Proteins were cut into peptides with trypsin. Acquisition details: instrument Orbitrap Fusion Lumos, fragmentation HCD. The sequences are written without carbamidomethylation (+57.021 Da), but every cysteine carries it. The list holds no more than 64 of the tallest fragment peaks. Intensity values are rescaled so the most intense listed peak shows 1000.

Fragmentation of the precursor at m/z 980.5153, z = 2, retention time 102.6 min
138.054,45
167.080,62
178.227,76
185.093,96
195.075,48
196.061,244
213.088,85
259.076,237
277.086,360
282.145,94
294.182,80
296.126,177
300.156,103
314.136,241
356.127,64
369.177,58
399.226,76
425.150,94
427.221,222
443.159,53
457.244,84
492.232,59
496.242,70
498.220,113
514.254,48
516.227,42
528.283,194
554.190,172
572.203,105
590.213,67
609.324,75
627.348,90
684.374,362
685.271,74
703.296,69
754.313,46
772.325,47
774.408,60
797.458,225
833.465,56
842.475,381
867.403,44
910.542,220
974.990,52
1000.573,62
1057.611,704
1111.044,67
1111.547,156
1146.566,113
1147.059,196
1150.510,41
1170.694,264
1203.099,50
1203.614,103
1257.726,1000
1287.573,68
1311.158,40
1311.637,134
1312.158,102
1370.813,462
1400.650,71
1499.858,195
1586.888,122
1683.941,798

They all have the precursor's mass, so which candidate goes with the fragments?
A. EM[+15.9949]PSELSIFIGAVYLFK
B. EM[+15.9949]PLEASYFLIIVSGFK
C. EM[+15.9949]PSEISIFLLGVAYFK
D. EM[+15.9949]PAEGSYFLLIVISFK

Answer: C
Count of matched b and y ions: 14 for A, 5 for B, 18 for C and 5 for D.

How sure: 0.99
Peak labels: PS-H2O internal 167.080; PS internal 185.093; b2-CH4SO 213.088; b2-H2O 259.076; b2 277.086; y2 294.182; PSE-H2O internal 296.126; PSE internal 314.136; b3-H2O 356.127; PSEI internal 427.221; b4-H2O 443.159; y3 457.244; PSEIS internal 514.254; y4 528.283; b5-H2O 572.203; b5 590.213; y5 627.348; y6 684.374; b6 703.296; b7-H2O 772.325; y7 797.458; y15-H2O(2+) 833.465; y15(2+) 842.475; y8 910.542; y9 1057.611; y10 1170.694; y11 1257.726; y12 1370.813; y13 1499.858; y14 1586.888; y15 1683.941